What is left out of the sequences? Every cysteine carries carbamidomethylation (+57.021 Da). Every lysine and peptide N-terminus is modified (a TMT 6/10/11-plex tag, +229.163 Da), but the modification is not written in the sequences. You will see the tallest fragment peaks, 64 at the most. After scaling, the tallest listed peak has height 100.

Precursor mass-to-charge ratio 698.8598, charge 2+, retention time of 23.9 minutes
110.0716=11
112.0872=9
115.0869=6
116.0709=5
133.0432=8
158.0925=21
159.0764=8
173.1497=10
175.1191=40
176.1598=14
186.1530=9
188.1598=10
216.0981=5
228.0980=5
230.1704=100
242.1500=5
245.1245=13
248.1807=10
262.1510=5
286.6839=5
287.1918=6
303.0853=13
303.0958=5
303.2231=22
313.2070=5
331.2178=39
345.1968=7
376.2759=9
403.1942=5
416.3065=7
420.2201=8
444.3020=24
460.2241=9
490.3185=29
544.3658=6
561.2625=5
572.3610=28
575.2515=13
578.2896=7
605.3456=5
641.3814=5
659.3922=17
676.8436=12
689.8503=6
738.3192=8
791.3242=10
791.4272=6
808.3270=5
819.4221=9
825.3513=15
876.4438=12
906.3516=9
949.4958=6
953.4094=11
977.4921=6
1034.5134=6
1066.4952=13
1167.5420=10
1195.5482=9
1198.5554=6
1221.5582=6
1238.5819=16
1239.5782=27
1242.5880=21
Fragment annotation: 175.1191 is y_1 +R | 262.1510 is y_2 +S | 420.2201 is y_4 +GT | 578.2896 is y_6 +GT | 738.3192 is y_7 +C | 825.3513 is y_8 +S | 953.4094 is y_9 +Q | 1066.4952 is y_10 +L | 331.2178 is b_1 +T | 444.3020 is b_2 +L | 572.3610 is b_3 +Q | 659.3922 is b_4 +S | 819.4221 is b_5 +C | 876.4438 is b_6 +G | 977.4921 is b_7 +T | 1034.5134 is b_8 +G | 158.0925 is y_1-NH3 | 245.1245 is y_2-NH3 | 403.1942 is y_4-NH3 | 561.2625 is y_6-NH3 | 808.3270 is y_8-NH3 | 641.3814 is b_4-H2O | 303.2231 is a_1 | 416.3065 is a_2 | 544.3658 is a_3 | 791.4272 is a_5 | 949.4958 is a_7 | 689.8503 is prec-H2O++ | 159.0764 is internal GT | 216.0981 is internal QS | 242.1500 is internal LQ | 112.0872 is imm. R-NH3 | 133.0432 is imm. C(cam) | 230.1704 is whole tag
Suggested sequence: TLQSCGTGTSR [0.99]
Molecular formula: C52[13C]4H98N17[15N]O21S
Theoretical neutral mass: 1395.6979 Da
Precursor mass error: +5.1 ppm
Explained intensity: 61%
Bonds covered: 10 of 10
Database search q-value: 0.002
Residues the ladder does not order: none

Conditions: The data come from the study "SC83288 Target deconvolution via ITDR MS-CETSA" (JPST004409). The sample derives from Plasmodium falciparum. The sample: run type: fraction series; material: live cells; treatment: SC83288 dose series and vehicle (DMSO); thermal challenge temperature: 37 °C; TMT channels: 10-point SC83288 concentration range and DMSO; fraction: 8. Protease used: trypsin. Mass spectrometer: Q Exactive. Fragmentation method: HCD.